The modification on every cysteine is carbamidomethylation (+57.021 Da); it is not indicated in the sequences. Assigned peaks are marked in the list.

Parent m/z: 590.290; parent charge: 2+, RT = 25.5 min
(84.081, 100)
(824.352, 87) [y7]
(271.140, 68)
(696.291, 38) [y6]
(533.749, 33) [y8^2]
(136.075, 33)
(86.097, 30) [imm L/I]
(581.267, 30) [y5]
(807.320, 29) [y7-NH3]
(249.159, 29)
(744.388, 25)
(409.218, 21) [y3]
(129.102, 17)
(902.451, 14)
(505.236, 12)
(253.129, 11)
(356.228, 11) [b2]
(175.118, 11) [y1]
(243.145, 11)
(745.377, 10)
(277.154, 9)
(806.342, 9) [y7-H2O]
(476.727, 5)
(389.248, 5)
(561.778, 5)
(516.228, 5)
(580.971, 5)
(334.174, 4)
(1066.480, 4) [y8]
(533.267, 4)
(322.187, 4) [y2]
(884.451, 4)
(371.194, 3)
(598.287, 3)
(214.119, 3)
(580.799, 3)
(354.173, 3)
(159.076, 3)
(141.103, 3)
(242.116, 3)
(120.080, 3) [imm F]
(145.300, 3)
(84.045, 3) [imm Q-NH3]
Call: LK(+114.04)QDGDSFR
Confidence in the match: almost certain, 99%
Mods: a diglycine remnant of ubiquitin on K2; Molecular formula: C49H78N16O18; Calculated monoisotopic mass: 1178.5680 Da; Backbone bonds with an ion: 7 of 8; Protein match: Cytoplasmic dynein 1 heavy chain 1 (Dync1h1, Q9JHU4); Protein positions: 680-688; Observed mass: 1178.565 Da

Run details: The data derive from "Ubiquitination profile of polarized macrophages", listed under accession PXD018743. Biological source: Mus musculus. Conditions of this sample: material: macrophages; treatment: lipopolysaccharide; extract: K-ε-GG ubiquitin remnant peptide enrichment. The protease used was trypsin. Instrument and fragmentation method: Q Exactive, HCD.